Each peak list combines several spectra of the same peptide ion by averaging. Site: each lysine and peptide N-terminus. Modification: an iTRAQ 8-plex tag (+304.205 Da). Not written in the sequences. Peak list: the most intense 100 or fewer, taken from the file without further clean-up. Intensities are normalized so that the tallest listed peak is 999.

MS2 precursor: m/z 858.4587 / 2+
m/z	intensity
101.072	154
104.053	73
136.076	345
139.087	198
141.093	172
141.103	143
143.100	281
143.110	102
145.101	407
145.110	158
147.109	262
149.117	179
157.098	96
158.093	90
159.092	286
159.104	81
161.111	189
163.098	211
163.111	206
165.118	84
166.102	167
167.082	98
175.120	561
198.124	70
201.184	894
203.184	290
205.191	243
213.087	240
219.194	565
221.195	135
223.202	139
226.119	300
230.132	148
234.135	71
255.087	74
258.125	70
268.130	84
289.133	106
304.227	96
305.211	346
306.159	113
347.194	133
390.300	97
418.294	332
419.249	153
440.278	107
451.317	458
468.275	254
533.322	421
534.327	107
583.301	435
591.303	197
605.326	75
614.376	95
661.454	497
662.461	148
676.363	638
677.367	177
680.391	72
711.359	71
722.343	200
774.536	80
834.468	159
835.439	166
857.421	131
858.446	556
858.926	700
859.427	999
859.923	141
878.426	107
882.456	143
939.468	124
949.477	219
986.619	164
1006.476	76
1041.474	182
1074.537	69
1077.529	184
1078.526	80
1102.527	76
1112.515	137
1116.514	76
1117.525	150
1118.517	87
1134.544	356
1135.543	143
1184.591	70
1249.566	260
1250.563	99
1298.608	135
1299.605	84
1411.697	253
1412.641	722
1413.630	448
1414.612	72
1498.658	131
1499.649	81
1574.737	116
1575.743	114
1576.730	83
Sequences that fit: {"IDFSDGYYK": "99%"}
Share of listed intensity explained: 20%
Source protein: Glutamine-binding periplasmic protein (glnH, P0AEQ3)
Order not fixed by the main ion series: none
Fragment ions: 136.076 imm Y; 305.211 cleaved tag; 390.300 a1; 418.294 b1; 451.317 y1; 533.322 b2; 534.327 b2 M+1; 583.301 y7-H2O++; 614.376 y2; 680.391 b3; 834.468 y4; 858.446 parent++; 882.456 b5; 939.468 b6; 949.477 y5; 1074.537 a7; 1102.527 b7; 1298.608 y8; 1299.605 y8 M+1

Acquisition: Sample source (organism): Escherichia coli. The peptide ions were fragmented by HCD.